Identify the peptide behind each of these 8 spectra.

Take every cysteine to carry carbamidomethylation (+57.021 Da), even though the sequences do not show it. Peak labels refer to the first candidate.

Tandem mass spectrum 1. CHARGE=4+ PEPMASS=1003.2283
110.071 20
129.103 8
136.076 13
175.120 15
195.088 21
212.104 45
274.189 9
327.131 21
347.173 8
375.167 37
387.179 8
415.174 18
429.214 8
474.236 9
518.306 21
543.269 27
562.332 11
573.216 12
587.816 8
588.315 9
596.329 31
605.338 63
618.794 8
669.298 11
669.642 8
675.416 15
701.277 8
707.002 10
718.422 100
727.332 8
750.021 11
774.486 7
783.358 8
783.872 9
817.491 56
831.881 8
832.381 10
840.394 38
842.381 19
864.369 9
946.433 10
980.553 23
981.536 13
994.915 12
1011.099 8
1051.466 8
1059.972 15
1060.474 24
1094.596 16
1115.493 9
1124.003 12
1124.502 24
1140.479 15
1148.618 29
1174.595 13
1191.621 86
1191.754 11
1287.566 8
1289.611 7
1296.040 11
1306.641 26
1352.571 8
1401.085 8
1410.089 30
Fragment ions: immonium H 110.07; immonium Y 136.08; y1 175.12; b2 195.09; int NP 212.10; y2 274.19; int NPD 327.13; int PNY 375.17; a4 387.18; b4 415.17; int PNYV 474.24; y4 518.31; b5 543.27; y10-NH3^2 587.82; y5-NH3 588.32; y10^2 596.33; y5 605.34; b11^2 618.79; b19^3 707.00; y6 718.42; y7 817.49; b15-NH3^2 831.88; b15-NH3^2 M+1 832.38; b15^2 840.39; b8 842.38; b17^2 946.43; y8 980.55; y9 1094.60; b24-NH3^2 1287.57
Ranking:
- HGGYKPSDEHKTDLNPDNLQGGDDLDPNYVLSSR(cit)VR, probability 0.99

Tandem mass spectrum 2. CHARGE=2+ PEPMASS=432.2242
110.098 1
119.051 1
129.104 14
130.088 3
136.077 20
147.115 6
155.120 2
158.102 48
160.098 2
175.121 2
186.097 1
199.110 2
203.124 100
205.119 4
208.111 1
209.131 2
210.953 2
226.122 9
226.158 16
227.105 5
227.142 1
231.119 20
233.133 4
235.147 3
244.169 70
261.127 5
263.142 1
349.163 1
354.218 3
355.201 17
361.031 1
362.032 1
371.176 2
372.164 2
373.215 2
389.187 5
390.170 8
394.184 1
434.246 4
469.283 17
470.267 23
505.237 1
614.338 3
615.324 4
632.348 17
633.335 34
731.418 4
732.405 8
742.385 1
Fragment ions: y1-H2O 129.10; y1-NH3 130.09; immonium Y 136.08; y1 147.12; a2 203.12; int PQ 226.12; y2-H2O 226.16; y2-NH3 227.14; b2 231.12; int YP-CO 233.13; y4^2 235.15; y2 244.17; int YP 261.13; int VY 263.14; y3-H2O 354.22; y3-NH3 355.20; int YPQ 389.19; b3 394.18; y4 469.28; y5-NH3 615.32; y5 632.35; y6 731.42
Ranking:
- MVYPQPK with an M+1 precursor, probability 0.85
- MVYPQ(deam)PK, probability 0.05
Either deamidation, or the instrument picked a heavier isotope.

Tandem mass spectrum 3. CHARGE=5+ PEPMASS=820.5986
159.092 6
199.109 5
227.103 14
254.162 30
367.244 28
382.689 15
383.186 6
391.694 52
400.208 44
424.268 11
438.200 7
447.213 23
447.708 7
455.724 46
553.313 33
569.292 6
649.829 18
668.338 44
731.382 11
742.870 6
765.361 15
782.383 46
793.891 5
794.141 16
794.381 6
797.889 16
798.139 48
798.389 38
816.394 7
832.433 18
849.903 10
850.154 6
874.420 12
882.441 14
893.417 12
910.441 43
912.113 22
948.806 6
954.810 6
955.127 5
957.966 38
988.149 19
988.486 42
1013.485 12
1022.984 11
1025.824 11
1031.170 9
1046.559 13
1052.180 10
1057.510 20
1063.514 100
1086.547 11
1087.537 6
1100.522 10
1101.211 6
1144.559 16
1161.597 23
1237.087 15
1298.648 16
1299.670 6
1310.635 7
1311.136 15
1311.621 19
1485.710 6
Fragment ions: immonium W 159.09; int PE-CO 199.11; int PE 227.10; b2 254.16; b3 367.24; b7-H2O^2 382.69; b7-NH3^2 383.19; b7^2 391.69; b4 424.27; b8-NH3^2 447.21; b8^2 455.72; b5 553.31; int PETQL 569.29; y10^2 649.83; b6 668.34; y5 731.38; y11^2 742.87; b7-NH3 765.36; b7 782.38; y12^2 816.39; y6 832.43; a8 882.44; b8-NH3 893.42; b8 910.44; y14^2 957.97; y22^3 988.15; y22^3 M+1 988.49; y15-H2O^2 1013.49; y23^3 1031.17; y8 1046.56; y24^3 1063.51; y16^2 1086.55; y9-NH3 1144.56; y9 1161.60; y18^2 1237.09; y10 1298.65; y19^2 1310.64; y19^2 M+1 1311.14
Ranking:
- RPLGEDNQPETQLFWDKEPWFWHDTLTEQLWR with an M+1 precursor, probability 0.90

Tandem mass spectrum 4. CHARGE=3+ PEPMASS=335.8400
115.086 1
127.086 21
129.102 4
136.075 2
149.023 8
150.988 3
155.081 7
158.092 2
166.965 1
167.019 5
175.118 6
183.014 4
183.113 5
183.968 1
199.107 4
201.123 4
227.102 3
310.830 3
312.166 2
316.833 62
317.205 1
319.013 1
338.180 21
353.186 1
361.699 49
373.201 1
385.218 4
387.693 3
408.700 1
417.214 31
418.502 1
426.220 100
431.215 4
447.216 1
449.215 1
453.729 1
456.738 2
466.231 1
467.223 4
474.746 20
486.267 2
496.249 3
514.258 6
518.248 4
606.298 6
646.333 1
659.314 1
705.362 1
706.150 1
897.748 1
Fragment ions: a2 127.09; immonium Y 136.08; b2 155.08; y1-NH3 158.09; y1 175.12; int PE-CO 199.11; int PE 227.10; y4^2 312.17; y7^3 316.83; y2 338.18; y5-NH3^2 353.19; y5^2 361.70; int EVR 385.22; y6-H2O^2 417.21; y6^2 426.22; y3-H2O 449.22; y7-NH3^2 466.23; y3 467.22; y7^2 474.75; int EVRE 514.26; y4-NH3 606.30; y5-NH3 705.36
Ranking:
- GPEVREYR, probability 0.99

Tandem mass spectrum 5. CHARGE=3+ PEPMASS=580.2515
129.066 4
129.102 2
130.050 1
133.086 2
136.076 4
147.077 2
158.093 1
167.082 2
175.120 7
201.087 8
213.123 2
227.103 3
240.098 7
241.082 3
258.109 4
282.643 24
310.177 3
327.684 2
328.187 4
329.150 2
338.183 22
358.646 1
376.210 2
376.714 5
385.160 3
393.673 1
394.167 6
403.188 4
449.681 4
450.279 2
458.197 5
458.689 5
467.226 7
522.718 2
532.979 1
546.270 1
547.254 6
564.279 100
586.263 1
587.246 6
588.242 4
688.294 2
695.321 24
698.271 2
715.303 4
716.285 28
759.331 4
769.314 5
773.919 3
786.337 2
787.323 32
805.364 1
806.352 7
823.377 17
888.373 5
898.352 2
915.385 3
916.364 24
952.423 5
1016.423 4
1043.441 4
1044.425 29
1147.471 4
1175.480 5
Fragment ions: immonium Y 136.08; y1-NH3 158.09; y1 175.12; int EA 201.09; int PE 227.10; int EQ-H2O 240.10; int EQ 258.11; y4^2 282.64; y2 338.18; b6^2 358.65; b7-H2O^2 385.16; b7^2 394.17; y6-H2O^2 403.19; b8-H2O^2 449.68; b4 458.20; b8^2 458.69; y3 467.23; b9^2 522.72; y4-H2O 546.27; y4-NH3 547.25; y4 564.28; b5 587.25; b10^2 588.24; a6 688.29; y5 695.32; b6-H2O 698.27; b6 716.29; a7 759.33; b7-H2O 769.31; b7 787.32; y6-H2O 805.36; y6-NH3 806.35; y6 823.38; a8 888.37; b8-H2O 898.35; b8 916.36; y7 952.42; b9 1044.43
Ranking:
- DGREQ(deam)EAEQMPEYR, probability 0.99

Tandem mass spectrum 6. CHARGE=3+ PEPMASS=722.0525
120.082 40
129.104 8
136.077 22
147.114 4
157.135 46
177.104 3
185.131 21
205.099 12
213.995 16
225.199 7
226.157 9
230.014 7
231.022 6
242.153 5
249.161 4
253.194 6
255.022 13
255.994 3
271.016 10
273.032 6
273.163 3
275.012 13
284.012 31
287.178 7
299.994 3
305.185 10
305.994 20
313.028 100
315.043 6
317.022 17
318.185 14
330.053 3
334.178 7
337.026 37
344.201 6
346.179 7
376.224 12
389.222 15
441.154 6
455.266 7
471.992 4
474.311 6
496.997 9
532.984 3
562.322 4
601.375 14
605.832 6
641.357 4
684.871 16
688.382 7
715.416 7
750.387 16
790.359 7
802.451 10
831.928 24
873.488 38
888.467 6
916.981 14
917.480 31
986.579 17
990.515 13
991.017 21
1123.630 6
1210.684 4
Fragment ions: immonium F 120.08; y1-H2O 129.10; immonium Y 136.08; y1 147.11; a2 157.14; int FG-CO 177.10; b2 185.13; int FG 205.10; int PK 226.16; y3-H2O 287.18; y3 305.19; int LFG 318.19; int GLY 334.18; y4 376.22; b4 389.22; int PKASA 455.27; y11^2 562.32; y6 601.38; y12^2 605.83; y13^2 641.36; y14^2 684.87; y7 715.42; y15^2 750.39; y8 802.45; y16^2 831.93; y9 873.49; y17^2 888.47; y18^2 916.98; y10 986.58; y19^2 990.52; y19^2 M+1 991.02; y11 1123.63
Ranking:
- ALFGLYMSASHIASNPKASAK, probability 0.99

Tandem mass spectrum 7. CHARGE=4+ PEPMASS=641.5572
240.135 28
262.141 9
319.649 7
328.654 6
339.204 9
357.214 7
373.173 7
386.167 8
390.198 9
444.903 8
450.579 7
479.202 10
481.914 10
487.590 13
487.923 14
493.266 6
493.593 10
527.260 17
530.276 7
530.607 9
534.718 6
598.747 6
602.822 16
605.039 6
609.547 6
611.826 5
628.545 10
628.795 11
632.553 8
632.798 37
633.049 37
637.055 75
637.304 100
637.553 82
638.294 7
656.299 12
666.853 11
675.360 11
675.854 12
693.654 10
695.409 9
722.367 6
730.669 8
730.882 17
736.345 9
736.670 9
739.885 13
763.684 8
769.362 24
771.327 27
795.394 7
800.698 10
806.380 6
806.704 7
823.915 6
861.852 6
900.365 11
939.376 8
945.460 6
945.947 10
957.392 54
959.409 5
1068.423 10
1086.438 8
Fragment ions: b2-H2O 240.14; y2 262.14; y5-H2O^2 319.65; y5^2 328.65; b3-H2O 339.20; b3 357.21; y3-NH3 373.17; y6^2 386.17; y3 390.20; y8^2 479.20; b12^3 493.59; y4 527.26; y9-NH3^2 534.72; y10-NH3^2 598.75; b10-H2O^2 602.82; b10^2 611.83; p-H2O^4 637.06; p-NH3^4 637.30; p-NH3^4 M+1 637.55; y5-H2O 638.29; y5 656.30; b11-H2O^2 666.85; b11^2 675.85; b6-H2O 695.41; b12-H2O^2 730.88; y18^3 736.35; b12^2 739.89; y19^3 769.36; y6 771.33; b13-NH3^2 795.39; b14-NH3^2 823.92; y14^2 861.85; y7 900.37; y8-H2O 939.38; b16-H2O^2 945.46; b16-NH3^2 945.95; y8 957.39; y9-NH3 1068.42
Ranking:
- Q(deam)KVEKVKHEDQQQGEDEHQDK, probability 0.99

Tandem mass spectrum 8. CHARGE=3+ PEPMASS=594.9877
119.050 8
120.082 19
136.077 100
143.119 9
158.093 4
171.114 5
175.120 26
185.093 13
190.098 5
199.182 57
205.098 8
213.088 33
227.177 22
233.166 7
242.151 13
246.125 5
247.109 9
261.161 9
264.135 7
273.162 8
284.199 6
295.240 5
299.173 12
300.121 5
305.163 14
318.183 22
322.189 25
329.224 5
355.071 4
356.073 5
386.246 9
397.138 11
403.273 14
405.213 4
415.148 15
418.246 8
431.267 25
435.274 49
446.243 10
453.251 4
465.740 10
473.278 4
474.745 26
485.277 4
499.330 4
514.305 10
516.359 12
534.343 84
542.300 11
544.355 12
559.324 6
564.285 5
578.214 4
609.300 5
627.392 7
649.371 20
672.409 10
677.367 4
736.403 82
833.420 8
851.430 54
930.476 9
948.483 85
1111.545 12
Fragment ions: immonium F 120.08; immonium Y 136.08; int GI-CO 143.12; y1-NH3 158.09; int GI 171.11; y1 175.12; int PD-CO 185.09; a2 199.18; int FG 205.10; int PD 213.09; b2 227.18; int LF-CO 233.17; int IQ 242.15; int LF 261.16; int GIQ 299.17; int PDS 300.12; y2-NH3 305.16; int LFG 318.18; y2 322.19; a4 403.27; int IQY 405.21; int PDSD 415.15; y3-NH3 418.25; b4 431.27; y3 435.27; int FGIQ 446.24; y8-H2O^2 465.74; y8^2 474.75; a5 516.36; y4 534.34; b5 544.36; y5 649.37; b6 672.41; y6 736.40; y7-H2O 833.42; y7 851.43; y8-H2O 930.48; y8 948.48; y9 1111.55
Ranking:
- LLFGIQYPDSDVLFR, probability 0.99

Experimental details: Sample origin: Homo sapiens. The protease here was trypsin. Ions fragmented via HCD.